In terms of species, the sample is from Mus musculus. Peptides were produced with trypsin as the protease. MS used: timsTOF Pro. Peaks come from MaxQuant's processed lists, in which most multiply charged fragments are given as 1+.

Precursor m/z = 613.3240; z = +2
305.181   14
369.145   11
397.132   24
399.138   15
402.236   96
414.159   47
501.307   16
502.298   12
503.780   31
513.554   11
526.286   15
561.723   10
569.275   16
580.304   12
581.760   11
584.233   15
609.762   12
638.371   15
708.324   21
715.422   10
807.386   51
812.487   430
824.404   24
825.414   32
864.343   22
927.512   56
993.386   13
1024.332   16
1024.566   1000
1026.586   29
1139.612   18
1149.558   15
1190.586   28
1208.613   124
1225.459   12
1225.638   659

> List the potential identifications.
SNPDPK[hydroxyisobutyryl]VPASK
Confidence in the match: 0.90
Next best: none in contention

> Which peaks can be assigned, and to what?
1024.566,y9
1225.638,precursor
812.487,y7
402.236,y4
927.512,y8
807.386,b7-NH3
414.159,b4
503.780,y9-H2O 2+
824.404,b7
397.132,b4-NH3
708.324,b6-NH3
501.307,y5
526.286,int. DPK[hydroxyisobutyryl]V
305.181,y3
715.422,y6

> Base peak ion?
m/z 1024.566: y9, the last 9 residues (PDPKVPASK), charge 1+.

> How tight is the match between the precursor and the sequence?
Error in ppm: -1.3 (calculated m/z 613.3248).

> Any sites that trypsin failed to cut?
Zero missed sites.